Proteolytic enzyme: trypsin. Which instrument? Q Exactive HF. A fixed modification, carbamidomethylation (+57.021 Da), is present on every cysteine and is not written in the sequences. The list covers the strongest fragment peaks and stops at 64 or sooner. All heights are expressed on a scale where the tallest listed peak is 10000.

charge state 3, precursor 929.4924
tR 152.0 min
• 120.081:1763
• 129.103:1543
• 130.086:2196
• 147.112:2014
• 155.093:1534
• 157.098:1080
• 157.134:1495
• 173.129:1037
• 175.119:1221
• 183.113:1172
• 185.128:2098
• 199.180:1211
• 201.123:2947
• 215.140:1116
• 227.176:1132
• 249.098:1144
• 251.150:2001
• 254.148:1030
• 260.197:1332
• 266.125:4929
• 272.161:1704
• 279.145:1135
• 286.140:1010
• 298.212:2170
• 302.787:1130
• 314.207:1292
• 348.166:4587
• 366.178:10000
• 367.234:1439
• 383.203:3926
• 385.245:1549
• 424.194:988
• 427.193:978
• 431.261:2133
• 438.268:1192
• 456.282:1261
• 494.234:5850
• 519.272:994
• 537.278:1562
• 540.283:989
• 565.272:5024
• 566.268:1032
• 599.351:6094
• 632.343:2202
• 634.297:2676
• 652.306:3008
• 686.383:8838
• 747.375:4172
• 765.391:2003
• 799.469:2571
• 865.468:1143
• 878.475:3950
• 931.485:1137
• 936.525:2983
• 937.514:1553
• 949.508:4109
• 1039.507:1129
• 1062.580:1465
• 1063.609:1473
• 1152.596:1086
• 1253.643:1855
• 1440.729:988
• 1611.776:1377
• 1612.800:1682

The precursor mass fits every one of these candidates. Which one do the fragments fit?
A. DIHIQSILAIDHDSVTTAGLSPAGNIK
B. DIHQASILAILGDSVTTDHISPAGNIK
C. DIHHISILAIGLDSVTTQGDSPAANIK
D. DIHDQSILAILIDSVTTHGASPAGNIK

Option B: DIHQASILAILGDSVTTDHISPAGNIK.

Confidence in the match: almost certain, 99%
Peak assignments:
129.103 → y1-H2O+
130.086 → y1-NH3+
147.112 → y1+
157.134 → internal LA-CO
185.128 → internal LA
199.180 → internal IL-CO
201.123 → a2+
227.176 → internal IL
251.150 → internal IH
254.148 → internal ASI-H2O
260.197 → y2+
266.125 → internal HQ
272.161 → internal ASI
286.140 → internal LGD
298.212 → internal ILA
314.207 → internal SIL
348.166 → b3-H2O+
366.178 → b3+
383.203 → b7++
385.245 → internal ASIL
424.194 → internal HQAS
431.261 → y4+
494.234 → b4+
537.278 → a5+
565.272 → b5+
599.351 → y6+
634.297 → b6-H2O+
652.306 → b6+
686.383 → y7+
747.375 → b7-H2O+
765.391 → b7+
799.469 → y8+
878.475 → b8+
931.485 → b9-H2O+
936.525 → y9+
949.508 → b9+
1062.580 → b10+
1152.596 → y11+
1253.643 → y12+
1611.776 → y16+